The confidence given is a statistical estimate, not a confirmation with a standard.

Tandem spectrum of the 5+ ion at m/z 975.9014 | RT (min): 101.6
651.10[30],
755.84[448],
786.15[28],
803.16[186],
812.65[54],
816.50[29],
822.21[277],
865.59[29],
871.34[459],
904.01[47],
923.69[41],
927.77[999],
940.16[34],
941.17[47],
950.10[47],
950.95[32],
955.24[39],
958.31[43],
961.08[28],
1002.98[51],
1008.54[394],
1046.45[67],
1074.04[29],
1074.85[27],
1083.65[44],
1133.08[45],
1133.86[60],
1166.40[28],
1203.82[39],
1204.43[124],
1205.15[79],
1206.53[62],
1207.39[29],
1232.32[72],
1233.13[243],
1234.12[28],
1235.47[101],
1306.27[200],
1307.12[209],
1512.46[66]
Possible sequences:
1. [+229.1629]-AYFQQHGC[+57.0215]TFTAVIPTNVFGPYDNFNIEDGHVLPGLIHK[+229.1629] - 0.60
2. anything else - 0.40
Neutral mass: 4874.471 Da
Peak identities: 927.77 = b14(2+) | 871.34 = y21(3+) or b13(2+) | 1008.54 = y25(3+) | 822.21 = y20(3+) | 1233.13 = y20(2+) | 1306.27 = y21(2+) | 803.16 = y19(3+) | 1204.43 = y19(2+) | 1235.47 = b20(2+) | 1206.53 = b19(2+) | 1133.08 = b18(2+) | 1083.65 = b17(2+) | 1074.04 = y17(2+)

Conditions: Sample source (organism): Mus musculus. The peptides result from digestion with trypsin. For these spectra the fragmentation method was CID. Fragment tolerance: 0.5 m/z.